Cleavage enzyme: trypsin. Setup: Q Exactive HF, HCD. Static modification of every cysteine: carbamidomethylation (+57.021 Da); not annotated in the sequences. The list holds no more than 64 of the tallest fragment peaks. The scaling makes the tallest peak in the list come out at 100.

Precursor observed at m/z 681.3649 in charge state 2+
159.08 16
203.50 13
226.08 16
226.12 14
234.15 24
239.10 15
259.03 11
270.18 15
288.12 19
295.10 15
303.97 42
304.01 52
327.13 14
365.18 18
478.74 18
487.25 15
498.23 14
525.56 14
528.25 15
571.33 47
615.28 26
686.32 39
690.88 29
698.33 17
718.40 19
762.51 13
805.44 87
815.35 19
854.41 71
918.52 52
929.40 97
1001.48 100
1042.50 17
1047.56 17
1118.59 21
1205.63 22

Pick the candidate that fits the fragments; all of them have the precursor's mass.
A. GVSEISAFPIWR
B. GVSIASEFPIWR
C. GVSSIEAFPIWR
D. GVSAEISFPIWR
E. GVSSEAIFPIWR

Option D, GVSAEISFPIWR.

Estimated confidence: almost certain
Assignments: 226.12 (b3-H2O), 288.12 (int(SAE)), 571.33 (y4), 718.40 (y5), 805.44 (y6), 918.52 (y7), 1047.56 (y8), 1118.59 (y9), 1205.63 (y10)